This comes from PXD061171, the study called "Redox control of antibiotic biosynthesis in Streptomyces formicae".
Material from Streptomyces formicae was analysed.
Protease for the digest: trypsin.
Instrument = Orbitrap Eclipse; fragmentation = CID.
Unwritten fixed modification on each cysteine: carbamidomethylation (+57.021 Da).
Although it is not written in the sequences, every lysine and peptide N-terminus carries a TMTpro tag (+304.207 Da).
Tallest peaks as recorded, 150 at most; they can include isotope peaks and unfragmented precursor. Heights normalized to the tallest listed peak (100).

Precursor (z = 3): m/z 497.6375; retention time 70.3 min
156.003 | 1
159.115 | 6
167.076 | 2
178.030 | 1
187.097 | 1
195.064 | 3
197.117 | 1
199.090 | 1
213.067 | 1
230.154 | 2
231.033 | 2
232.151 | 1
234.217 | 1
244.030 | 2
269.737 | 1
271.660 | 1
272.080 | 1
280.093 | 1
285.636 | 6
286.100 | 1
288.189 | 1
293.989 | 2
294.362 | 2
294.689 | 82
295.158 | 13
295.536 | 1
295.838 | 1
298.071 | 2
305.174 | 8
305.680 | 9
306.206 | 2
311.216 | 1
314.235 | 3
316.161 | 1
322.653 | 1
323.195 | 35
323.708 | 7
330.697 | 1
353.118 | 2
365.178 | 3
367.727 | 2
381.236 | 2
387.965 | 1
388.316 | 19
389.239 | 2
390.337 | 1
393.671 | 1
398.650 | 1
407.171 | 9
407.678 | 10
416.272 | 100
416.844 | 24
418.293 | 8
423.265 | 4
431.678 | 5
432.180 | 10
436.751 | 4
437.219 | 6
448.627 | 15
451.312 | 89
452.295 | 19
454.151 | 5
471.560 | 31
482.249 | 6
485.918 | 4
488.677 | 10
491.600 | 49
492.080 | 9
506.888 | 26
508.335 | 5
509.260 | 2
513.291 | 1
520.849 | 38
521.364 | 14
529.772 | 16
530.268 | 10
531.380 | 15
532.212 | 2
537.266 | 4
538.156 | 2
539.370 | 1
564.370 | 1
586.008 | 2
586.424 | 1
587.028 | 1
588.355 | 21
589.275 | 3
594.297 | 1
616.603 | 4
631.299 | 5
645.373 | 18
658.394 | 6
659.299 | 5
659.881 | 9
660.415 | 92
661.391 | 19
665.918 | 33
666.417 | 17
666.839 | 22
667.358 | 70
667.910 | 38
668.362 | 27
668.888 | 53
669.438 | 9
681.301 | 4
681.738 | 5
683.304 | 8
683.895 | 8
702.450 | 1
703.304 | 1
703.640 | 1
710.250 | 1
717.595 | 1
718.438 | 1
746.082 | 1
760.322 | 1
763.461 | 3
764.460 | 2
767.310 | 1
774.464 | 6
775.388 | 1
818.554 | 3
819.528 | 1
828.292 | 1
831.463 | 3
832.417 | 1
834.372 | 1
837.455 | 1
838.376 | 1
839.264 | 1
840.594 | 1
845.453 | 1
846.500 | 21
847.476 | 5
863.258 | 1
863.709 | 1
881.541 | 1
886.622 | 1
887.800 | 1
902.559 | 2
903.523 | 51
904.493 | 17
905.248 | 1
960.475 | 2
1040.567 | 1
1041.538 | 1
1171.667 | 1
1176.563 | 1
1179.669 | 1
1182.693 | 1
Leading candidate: LIEWGHK 99%
Modifications: only the fixed ones
Molecular formula: C58[13C]14H113N13[15N]4O16
Monoisotopic mass: 1489.8902 Da
Explained intensity: 31%
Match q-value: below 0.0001
From protein: long-chain-fatty-acyl-CoA reductase (KY5_8106c, A0A291QNK7)
Position in protein: 250-256
Identified fragments:
  451.312 y1
  588.355 y2
  294.689 y2^2
  645.373 y3
  323.195 y3^2
  831.463 y4
  960.475 y5
  418.293 b1
  531.380 b2
  660.415 b3
  846.500 b4
  903.523 b5
  1040.567 b6